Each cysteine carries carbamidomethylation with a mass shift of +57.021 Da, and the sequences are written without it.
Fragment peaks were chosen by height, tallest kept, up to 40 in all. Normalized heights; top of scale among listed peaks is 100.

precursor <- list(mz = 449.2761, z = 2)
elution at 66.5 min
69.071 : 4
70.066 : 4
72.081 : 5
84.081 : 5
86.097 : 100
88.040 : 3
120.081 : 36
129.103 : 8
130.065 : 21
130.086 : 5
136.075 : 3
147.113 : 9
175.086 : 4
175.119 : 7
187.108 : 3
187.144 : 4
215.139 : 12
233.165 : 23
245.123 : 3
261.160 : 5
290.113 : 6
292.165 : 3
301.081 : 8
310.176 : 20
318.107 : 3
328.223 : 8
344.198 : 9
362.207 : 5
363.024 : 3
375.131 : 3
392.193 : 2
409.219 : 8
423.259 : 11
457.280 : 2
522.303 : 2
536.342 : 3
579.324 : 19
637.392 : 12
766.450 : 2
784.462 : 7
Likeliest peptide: IFTLLYK [0.99]
Mods: none | Formula: C46H72N8O10 | Monoisotopic mass: 896.5371 Da | Precursor mass error: +0.6 ppm | Share of listed intensity explained: 73% | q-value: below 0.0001 | Order not shown by the fragments: none
Annotation:
84.081	imm(K-NH3)
86.097	imm(L/I)
120.081	imm(F)
129.103	y1-H2O+
130.086	y1-NH3+
136.075	imm(Y)
147.113	y1+
187.144	int TL-CO
215.139	int TL
233.165	a2+
261.160	b2+
292.165	y2-H2O+
310.176	y2+
328.223	int TLL
344.198	b3-H2O+
362.207	b3+
423.259	y3+
457.280	b4-H2O+
536.342	y4+
637.392	y5+
766.450	y6-H2O+
784.462	y6+

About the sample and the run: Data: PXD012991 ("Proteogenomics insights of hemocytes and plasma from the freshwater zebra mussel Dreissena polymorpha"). Derived from Dreissena polymorpha. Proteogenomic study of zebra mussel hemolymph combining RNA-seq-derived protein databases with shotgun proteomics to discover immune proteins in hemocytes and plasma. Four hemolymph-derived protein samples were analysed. The proteins underwent trypsin digestion. Instrument = Q Exactive.